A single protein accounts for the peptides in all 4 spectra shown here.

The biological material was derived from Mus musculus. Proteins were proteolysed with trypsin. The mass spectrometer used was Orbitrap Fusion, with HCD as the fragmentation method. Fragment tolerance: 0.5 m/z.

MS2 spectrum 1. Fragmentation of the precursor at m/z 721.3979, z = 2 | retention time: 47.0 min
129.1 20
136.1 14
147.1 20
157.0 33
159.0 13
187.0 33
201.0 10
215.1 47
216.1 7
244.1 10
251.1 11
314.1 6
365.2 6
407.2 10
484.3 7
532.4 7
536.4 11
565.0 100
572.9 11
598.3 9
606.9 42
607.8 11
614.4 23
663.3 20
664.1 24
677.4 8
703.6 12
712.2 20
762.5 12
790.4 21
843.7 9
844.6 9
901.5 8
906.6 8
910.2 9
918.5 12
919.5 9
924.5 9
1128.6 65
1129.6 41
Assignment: DVVPLQEELSGKK [confident, 99%]
Peak assignments: 129.1 y1-H2O; 147.1 y1; 187.0 a2; 215.1 b2; 314.1 b3; 532.4 y5; 565.0 y10++; 614.4 y11++; 664.1 y12++; 712.2 prec-H2O++; 790.4 y7; 901.5 y8-NH3; 918.5 y8; 919.5 y8 isotope; 1128.6 y10; 1129.6 y10 isotope

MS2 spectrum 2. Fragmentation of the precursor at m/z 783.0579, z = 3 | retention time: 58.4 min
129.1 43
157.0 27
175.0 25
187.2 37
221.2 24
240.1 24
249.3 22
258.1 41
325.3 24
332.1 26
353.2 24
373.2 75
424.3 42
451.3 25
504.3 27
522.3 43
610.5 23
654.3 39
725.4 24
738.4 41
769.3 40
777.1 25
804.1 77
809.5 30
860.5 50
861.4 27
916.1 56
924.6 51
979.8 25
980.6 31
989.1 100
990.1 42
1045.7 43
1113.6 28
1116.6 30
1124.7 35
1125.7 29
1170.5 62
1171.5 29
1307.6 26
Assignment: VGTLEQLAEVHGPPQSAEMPEK [confident, 99%]
Peak assignments: 129.1 a2 or y1-H2O; 157.0 b2; 187.2 y3++; 240.1 b3-H2O; 258.1 b3; 353.2 b4-H2O; 373.2 y3; 504.3 y4; 654.3 y12++; 777.1 prec-H2O+++; 804.1 y15++; 860.5 y16++; 924.6 y17++; 989.1 y18++; 1045.7 y19++; 1113.6 y10; 1124.7 y21++; 1170.5 y11; 1171.5 y11 isotope; 1307.6 y12

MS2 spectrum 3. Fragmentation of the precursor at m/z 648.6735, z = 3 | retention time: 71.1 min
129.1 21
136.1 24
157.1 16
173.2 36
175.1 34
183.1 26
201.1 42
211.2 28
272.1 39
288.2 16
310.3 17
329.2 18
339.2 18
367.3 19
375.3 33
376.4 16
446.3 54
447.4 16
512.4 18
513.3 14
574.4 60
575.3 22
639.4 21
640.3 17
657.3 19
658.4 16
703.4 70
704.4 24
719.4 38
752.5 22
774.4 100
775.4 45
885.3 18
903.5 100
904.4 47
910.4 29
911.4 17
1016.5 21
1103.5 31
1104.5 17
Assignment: EAAIQGSLASLEAEQASIR [confident, 99%]
Peak assignments: 157.1 y1-H2O; 173.2 a2; 175.1 y1; 183.1 b2-H2O; 201.1 b2; 272.1 b3; 288.2 y2; 329.2 b7++; 367.3 b4-H2O; 375.3 y3; 446.3 y4; 447.4 y4 isotope; 512.4 b11-H2O++; 574.4 y5; 575.3 y5 isotope; 639.4 b7-H2O; 657.3 b7; 703.4 y6; 704.4 y6 isotope; 752.5 b8-H2O; 774.4 y7; 775.4 y7 isotope; 885.3 b18++ or y8-H2O; 903.5 y8; 904.4 y8 isotope; 910.4 b10-H2O; 911.4 b10-H2O isotope; 1016.5 y9; 1103.5 y10; 1104.5 y10 isotope

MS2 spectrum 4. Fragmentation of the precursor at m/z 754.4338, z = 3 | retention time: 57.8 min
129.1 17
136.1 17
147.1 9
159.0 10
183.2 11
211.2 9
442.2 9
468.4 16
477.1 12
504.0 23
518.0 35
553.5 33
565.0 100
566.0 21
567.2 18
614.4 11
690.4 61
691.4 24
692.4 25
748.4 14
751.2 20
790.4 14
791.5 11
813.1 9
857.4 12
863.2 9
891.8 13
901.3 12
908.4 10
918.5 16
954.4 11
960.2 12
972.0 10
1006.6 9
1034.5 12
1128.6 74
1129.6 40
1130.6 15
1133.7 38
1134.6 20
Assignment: ASLAHLVKDVVPLQEELSGKK [confident, 99%]
Peak assignments: 129.1 y1-H2O; 147.1 y1; 159.0 b2; 468.4 b9++; 518.0 b10++; 565.0 y10++; 614.4 y11++; 692.4 b7; 790.4 y7; 891.8 y16++; 918.5 y8; 960.2 y17++; 1034.5 b10; 1128.6 y10; 1129.6 y10 isotope; 1133.7 b11; 1134.6 b11 isotope

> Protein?
FYVE and coiled-coil domain-containing protein 1 (Fyco1, Q8VDC1).

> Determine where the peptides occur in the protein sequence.
ASLAHLVKDVVPLQEELSGKK (434-454), DVVPLQEELSGKK (442-454), VGTLEQLAEVHGPPQSAEMPEK (541-562), EAAIQGSLASLEAEQASIR (617-635).

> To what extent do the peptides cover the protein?
Of 1437 residues, they cover 62 (4%).